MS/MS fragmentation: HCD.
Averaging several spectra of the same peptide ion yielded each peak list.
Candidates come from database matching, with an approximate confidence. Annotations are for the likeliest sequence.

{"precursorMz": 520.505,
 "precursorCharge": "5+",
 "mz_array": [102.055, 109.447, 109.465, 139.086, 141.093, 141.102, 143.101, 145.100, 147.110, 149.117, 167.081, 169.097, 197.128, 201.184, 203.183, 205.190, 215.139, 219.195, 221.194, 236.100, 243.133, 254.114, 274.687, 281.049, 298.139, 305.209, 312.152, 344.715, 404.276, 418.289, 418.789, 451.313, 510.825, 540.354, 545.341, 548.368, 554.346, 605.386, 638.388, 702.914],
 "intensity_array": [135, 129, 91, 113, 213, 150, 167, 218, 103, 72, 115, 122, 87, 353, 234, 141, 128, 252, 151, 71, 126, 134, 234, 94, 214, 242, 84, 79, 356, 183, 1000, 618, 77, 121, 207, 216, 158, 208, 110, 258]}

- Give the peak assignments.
  y1 451.31; y2 548.37; y2++ 274.69; y3 605.39; b1 404.28; b2++ 418.79; b4++ 510.83; b5++ 554.35; b7++ 638.39; b8++ 702.91; b5-H2O++ 545.34; PA-CO internal 141.10; PA internal 169.10; EL-CO internal 215.14; EL internal 243.13; PAE internal 298.14; imm(E) 102.06; tag ion 305.21

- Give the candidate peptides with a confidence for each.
  [+304.2054]-VK[+304.2054]PSSPAELESLM[+15.9949]GPK[+304.2054] (99%)

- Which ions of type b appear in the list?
  b1, b2, b4, b5, b7 and b8.